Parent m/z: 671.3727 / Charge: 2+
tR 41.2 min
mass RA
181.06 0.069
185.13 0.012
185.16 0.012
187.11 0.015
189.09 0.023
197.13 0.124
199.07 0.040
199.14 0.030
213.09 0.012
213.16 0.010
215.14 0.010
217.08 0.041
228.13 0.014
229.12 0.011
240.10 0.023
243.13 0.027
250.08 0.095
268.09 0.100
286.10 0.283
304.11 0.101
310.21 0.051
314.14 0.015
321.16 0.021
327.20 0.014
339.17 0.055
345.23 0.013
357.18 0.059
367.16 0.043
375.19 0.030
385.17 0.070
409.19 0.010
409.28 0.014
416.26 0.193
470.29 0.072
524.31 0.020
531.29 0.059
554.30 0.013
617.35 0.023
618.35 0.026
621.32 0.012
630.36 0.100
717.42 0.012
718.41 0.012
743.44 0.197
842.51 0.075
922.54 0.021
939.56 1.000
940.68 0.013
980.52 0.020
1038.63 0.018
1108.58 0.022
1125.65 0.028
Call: ESSVPVIVDAGLR
Assignment confidence: 99%
Formula: C58H100N16O20
Error: +0.6 ppm
Intensity explained: 78%
Cleavages seen: 9 of 12
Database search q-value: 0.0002
Neutral mass: 1340.731 Da
Order not shown by the fragments: E1-S2, G11-R13
Labelled peaks: 939.56: y9, 286.10: b3-H2O, 743.44: y7, 416.26: y4, 197.13: internal VP, 304.11: b3, 630.36: y6, 842.51: y8, 470.29: y9 2+, 385.17: b4-H2O, 531.29: y5, 357.18: internal DAGL, 310.21: internal PVI, 217.08: b2, 199.07: b2-H2O, 1125.65: y11, 189.09: a2, 922.54: y9-NH3, 524.31: internal PVIVD, 1038.63: y10, 187.11: internal SV, 409.28: internal VPVI, 345.23: y3, 185.16: internal VI-CO, 213.16: internal VI

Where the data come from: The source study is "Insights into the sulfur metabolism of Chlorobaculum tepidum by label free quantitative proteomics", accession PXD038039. Sample species: Chlorobaculum tepidum TLS. Conditions of this sample: material: extracellular sulfur globules; time: 40 hours post incubation. The proteins were cleaved with trypsin. Fragmented by HCD.